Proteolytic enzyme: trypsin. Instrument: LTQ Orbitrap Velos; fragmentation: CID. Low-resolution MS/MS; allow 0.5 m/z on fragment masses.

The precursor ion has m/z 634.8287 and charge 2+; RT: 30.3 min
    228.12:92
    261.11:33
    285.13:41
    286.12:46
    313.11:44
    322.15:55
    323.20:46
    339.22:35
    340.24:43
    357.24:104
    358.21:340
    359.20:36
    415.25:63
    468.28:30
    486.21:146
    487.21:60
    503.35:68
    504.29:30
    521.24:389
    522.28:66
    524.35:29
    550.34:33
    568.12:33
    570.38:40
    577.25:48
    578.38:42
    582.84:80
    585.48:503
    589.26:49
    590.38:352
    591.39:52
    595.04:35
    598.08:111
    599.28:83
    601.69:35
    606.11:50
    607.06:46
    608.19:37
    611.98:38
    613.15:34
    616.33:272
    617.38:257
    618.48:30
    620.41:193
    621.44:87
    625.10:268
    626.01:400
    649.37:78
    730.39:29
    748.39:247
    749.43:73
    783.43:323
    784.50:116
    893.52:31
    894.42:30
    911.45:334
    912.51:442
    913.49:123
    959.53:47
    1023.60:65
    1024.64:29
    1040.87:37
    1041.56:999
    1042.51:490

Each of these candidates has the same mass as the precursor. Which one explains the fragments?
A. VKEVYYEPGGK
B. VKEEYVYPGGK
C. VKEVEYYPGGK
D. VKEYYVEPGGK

The answer is B.

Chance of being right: 99%
What each peak is:
- 228.12: b2+
- 339.22: b3-H2O+
- 357.24: b3+
- 358.21: y4+
- 359.20: y4+ isotope
- 468.28: b4-H2O+
- 486.21: b4+
- 487.21: b4+ isotope
- 521.24: y5+
- 522.28: y5+ isotope
- 585.48: y10++
- 620.41: y6+
- 621.44: y6+ isotope
- 626.01: precursor-H2O++
- 649.37: b5+
- 730.39: b6-H2O+
- 748.39: b6+
- 749.43: b6+ isotope
- 783.43: y7+
- 784.50: y7+ isotope
- 893.52: b7-H2O+
- 911.45: b7+
- 912.51: y8+
- 913.49: y8+ isotope
- 1041.56: y9+
- 1042.51: y9+ isotope